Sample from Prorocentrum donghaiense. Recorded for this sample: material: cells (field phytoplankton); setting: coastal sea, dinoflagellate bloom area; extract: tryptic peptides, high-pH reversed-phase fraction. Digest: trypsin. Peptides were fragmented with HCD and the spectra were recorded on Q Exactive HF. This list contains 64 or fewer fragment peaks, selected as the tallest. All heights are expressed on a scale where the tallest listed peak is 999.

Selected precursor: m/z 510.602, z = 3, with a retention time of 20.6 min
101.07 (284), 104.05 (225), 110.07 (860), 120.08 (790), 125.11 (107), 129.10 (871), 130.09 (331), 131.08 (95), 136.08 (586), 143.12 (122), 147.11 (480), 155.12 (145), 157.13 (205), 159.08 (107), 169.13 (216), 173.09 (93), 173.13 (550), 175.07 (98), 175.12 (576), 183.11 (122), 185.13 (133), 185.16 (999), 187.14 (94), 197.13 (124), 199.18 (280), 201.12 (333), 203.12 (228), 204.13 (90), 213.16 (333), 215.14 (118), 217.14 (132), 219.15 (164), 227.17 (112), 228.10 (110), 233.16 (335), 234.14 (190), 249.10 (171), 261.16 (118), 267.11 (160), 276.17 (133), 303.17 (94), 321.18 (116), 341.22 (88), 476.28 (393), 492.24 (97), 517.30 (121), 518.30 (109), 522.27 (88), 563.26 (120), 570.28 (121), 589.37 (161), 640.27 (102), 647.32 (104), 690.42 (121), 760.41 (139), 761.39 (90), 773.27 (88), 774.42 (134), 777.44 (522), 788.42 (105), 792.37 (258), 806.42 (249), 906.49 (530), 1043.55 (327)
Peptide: LSSAQHESTLSLTR
Conf.: confident
Modifications: none | Chemical formula: C63H108N20O24 | Theoretical neutral mass: 1528.7845 Da | Share of listed intensity explained: 32% | Bond coverage: 9 of 13 | Measured neutral mass: 1528.784 Da
Annotation:
101.07 284 immonium Q
104.05 225 n/a
110.07 860 immonium H
120.08 790 n/a
125.11 107 n/a
129.10 871 n/a
130.09 331 n/a
131.08 95 n/a
136.08 586 n/a
143.12 122 n/a
147.11 480 n/a
155.12 145 n/a
157.13 205 n/a
159.08 107 n/a
169.13 216 n/a
173.09 93 n/a
173.13 550 a(2)
175.07 98 n/a
175.12 576 y(1)
183.11 122 b(2)-H2O
185.13 133 n/a
185.16 999 n/a
187.14 94 n/a
197.13 124 n/a
199.18 280 n/a
201.12 333 b(2)
203.12 228 n/a
204.13 90 n/a
213.16 333 n/a
215.14 118 n/a
217.14 132 n/a
219.15 164 n/a
227.17 112 n/a
228.10 110 n/a
233.16 335 n/a
234.14 190 n/a
249.10 171 n/a
261.16 118 n/a
267.11 160 n/a
276.17 133 y(2)
303.17 94 n/a
321.18 116 n/a
341.22 88 n/a
476.28 393 y(4)
492.24 97 n/a
517.30 121 n/a
518.30 109 n/a
522.27 88 y(9)(2+)
563.26 120 n/a
570.28 121 n/a
589.37 161 y(5)
640.27 102 n/a
647.32 104 n/a
690.42 121 y(6)
760.41 139 n/a
761.39 90 n/a
773.27 88 n/a
774.42 134 n/a
777.44 522 y(7)
788.42 105 n/a
792.37 258 n/a
806.42 249 n/a
906.49 530 y(8)
1043.55 327 y(9)